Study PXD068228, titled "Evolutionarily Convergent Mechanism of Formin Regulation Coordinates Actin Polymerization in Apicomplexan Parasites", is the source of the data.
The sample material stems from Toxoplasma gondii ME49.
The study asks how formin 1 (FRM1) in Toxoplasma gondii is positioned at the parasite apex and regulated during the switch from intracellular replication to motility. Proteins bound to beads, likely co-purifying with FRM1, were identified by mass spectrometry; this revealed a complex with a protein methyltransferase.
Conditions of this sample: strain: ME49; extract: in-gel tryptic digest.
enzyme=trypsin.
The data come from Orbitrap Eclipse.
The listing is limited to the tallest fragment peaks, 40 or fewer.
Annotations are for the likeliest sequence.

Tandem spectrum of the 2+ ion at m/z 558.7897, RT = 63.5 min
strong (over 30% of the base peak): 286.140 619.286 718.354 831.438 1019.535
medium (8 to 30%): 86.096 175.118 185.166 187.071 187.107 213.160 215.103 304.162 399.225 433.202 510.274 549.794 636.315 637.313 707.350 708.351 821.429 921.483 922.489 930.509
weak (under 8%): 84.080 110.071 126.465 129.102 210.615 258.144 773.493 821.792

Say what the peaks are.
y1 +R 175.118; y2 +E 304.162; y3 +E 433.202; y4 +W 619.286; y5 +V 718.354; y6 +L 831.438; y7 +V 930.509; b2 +AD 187.071; b3 +V 286.140; b4 +L 399.225; a3 258.144; VL-CO internal 185.166; DV-CO internal 187.107; VL internal 213.160; DV internal 215.103; immonium L/I 86.096

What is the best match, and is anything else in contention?
ADVLVWEER
Conf.: 99%
Lower-ranked matches: none found

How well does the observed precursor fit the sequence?
+3.3 ppm, based on a calculated m/z of 558.7878.

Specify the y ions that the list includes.
y1, y2, y3, y4, y5, y6 and y7.